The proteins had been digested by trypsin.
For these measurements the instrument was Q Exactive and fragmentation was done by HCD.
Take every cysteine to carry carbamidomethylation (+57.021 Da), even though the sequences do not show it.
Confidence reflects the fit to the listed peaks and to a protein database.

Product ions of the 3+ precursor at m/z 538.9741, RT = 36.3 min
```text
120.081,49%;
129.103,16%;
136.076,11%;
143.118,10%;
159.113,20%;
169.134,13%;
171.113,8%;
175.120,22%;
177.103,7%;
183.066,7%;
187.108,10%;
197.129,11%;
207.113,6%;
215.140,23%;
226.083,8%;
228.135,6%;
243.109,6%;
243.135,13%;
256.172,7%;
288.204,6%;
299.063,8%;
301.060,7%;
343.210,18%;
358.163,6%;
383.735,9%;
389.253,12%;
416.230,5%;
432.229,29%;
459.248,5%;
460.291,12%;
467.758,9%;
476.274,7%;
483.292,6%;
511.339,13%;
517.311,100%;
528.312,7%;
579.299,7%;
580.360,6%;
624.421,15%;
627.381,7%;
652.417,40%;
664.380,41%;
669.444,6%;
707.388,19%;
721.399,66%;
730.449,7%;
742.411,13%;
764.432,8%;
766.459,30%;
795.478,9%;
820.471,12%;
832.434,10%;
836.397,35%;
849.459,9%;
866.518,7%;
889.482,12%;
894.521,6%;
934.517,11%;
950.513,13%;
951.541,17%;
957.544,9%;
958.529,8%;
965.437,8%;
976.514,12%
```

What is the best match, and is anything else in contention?
SVRPVLNQGFGATIR (near certain, 99%)

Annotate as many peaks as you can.
120.081 is F immonium; 159.113 is a2; 169.134 is int. PV-CO; 175.120 is y1; 187.108 is b2; 197.129 is int. PV; 215.140 is int. TI; 228.135 is int. LN; 243.109 is int. NQ; 288.204 is y2; 343.210 is b3; 383.735 is b7++; 389.253 is y3; 416.230 is y8-H2O++; 460.291 is y4; 467.758 is b9-NH3++; 476.274 is b9++; 517.311 is y5; 624.421 is a6; 652.417 is b6; 664.380 is y6; 721.399 is y7; 766.459 is b7; 832.434 is y8-NH3; 849.459 is y8; 866.518 is a8; 894.521 is b8; 934.517 is b9-NH3; 951.541 is b9

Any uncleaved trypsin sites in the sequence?
Missed sites: 0.

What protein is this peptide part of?
Endochitinase At2g43580 (At2g43580, O24598, Arabidopsis thaliana), residues 212 to 226 (other genes whose proteins hold it: 9).

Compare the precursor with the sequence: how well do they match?
The calculated m/z comes out at 538.9740, for an error of +0.2 ppm.

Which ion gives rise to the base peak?
m/z 517.311, ion y5, the last 5 residues (GATIR), charge 1+.